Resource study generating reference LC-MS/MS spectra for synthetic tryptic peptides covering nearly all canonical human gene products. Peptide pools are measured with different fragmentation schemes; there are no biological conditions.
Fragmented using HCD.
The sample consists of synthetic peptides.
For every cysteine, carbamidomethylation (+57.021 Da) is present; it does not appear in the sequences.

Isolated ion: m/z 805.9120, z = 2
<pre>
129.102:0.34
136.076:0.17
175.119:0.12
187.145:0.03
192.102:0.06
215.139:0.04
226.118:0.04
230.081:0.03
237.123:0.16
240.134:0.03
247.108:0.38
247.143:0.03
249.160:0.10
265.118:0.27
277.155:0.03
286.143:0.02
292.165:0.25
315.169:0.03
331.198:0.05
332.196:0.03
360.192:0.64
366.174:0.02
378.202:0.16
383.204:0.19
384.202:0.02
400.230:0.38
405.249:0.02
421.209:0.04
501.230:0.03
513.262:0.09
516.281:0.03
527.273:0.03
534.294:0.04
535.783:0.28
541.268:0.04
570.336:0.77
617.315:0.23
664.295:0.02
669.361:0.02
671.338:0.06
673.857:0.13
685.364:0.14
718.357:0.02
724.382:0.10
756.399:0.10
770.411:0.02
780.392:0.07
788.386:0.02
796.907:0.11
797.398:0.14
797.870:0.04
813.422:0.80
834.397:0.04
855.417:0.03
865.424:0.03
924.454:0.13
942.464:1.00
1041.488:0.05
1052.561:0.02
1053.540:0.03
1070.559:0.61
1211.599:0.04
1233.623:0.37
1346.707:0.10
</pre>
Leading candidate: YTLYKEGADGLPQR [0.99]
PTMs: none | Formula: C72H111N19O23 | Precursor error: -0.4 ppm | Bond coverage: 11 of 13 | Stretches of unproven order: G10-L11, P12-Q13
Assignments:
<pre>
129.102:0.34 none
136.076:0.17 immonium Y
175.119:0.12 y1
187.145:0.03 internal TL-CO
192.102:0.06 none
215.139:0.04 internal TL
226.118:0.04 internal PQ
230.081:0.03 none
237.123:0.16 a2
240.134:0.03 none
247.108:0.38 b2-H2O
247.143:0.03 none
249.160:0.10 internal LY-CO
265.118:0.27 b2
277.155:0.03 internal LY
286.143:0.02 none
292.165:0.25 internal YK
315.169:0.03 internal KEG
331.198:0.05 none
332.196:0.03 none
360.192:0.64 b3-H2O
366.174:0.02 none
378.202:0.16 b3
383.204:0.19 y3-NH3
384.202:0.02 none
400.230:0.38 y3
405.249:0.02 internal LYK
421.209:0.04 internal YKE
501.230:0.03 none
513.262:0.09 none
516.281:0.03 none
527.273:0.03 y10-NH3 2+
534.294:0.04 internal LYKE
535.783:0.28 y10 2+
541.268:0.04 b4
570.336:0.77 y5
617.315:0.23 y11 2+
664.295:0.02 none
669.361:0.02 b5
671.338:0.06 none
673.857:0.13 y12 2+
685.364:0.14 y6
718.357:0.02 none
724.382:0.10 y13 2+
756.399:0.10 y7
770.411:0.02 none
780.392:0.07 b6-H2O
788.386:0.02 none
796.907:0.11 prec-H2O 2+
797.398:0.14 prec-NH3 2+
797.870:0.04 none
813.422:0.80 y8
834.397:0.04 none
855.417:0.03 b7
865.424:0.03 none
924.454:0.13 y9-H2O
942.464:1.00 y9
1041.488:0.05 b9
1052.561:0.02 none
1053.540:0.03 y10-NH3
1070.559:0.61 y10
1211.599:0.04 b11
1233.623:0.37 y11
1346.707:0.10 y12
</pre>